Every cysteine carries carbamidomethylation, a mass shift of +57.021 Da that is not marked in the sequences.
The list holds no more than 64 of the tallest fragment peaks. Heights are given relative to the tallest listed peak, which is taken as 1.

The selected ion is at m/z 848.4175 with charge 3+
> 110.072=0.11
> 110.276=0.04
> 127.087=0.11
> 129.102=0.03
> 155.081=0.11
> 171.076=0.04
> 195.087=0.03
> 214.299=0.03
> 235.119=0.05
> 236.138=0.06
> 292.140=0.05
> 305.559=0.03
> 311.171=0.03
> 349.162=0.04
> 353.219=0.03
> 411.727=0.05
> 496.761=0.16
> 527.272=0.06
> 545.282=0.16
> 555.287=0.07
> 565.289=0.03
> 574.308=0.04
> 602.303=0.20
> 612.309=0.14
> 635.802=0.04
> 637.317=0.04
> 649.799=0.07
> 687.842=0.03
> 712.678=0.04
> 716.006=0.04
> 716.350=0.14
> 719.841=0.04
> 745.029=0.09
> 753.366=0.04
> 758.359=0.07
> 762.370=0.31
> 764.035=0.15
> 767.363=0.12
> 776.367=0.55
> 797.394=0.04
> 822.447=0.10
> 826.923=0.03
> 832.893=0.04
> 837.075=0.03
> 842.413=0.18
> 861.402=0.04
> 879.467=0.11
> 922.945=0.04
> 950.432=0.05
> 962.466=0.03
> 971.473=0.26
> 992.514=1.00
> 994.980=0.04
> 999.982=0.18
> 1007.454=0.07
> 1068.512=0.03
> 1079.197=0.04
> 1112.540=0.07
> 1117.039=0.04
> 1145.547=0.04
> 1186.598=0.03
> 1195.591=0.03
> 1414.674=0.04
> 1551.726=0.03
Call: GPVGPHGPP[Oxidation]GKDGTSGHP[Oxidation]GPIGPP[Oxidation]GP[Oxidation]R - long shot; alternatively GPVGPHGPP[Oxidation]GKDGTSGHP[Oxidation]GPIGP[Oxidation]P[Oxidation]GPR - long shot
Fragment matches for the leading candidate: 110.072 (immonium H), 127.087 (a2), 155.081 (b2), 171.076 (int(P[Oxidation]G)), 195.087 (int(HG)), 235.119 (int(PH)), 236.138 (b3-H2O), 292.140 (int(GPH)), 311.171 (b4), 349.162 (int(GPHG)), 411.727 (y8^2), 496.761 (y10^2), 527.272 (b6-H2O), 545.282 (b6), 555.287 (y5), 565.289 (y11^2), 574.308 (a7), 602.303 (b7), 612.309 (y6), 637.317 (y13^2), 687.842 (y14^2), 716.350 (y15^2), 764.035 (y24^3), 767.363 (b17-H2O^2), 776.367 (b17^2), 822.447 (y8), 832.893 (b18^2), 842.413 (prec-H2O^3), 861.402 (b19^2), 879.467 (y9), 922.945 (y19^2), 962.466 (y20-H2O^2), 971.473 (y20^2), 992.514 (y10), 994.980 (b22^2), 999.982 (y21^2), 1068.512 (y22^2), 1112.540 (b12), 1117.039 (y23^2), 1145.547 (y24^2), 1186.598 (y12), 1414.674 (b16), 1551.726 (b17)

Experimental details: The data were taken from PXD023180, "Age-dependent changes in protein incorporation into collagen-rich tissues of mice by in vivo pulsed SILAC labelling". Taxonomy: Mus musculus. Sample conditions: treatment: pulsed SILAC heavy lysine diet. Cleaved with trypsin. Fragmentation | HCD.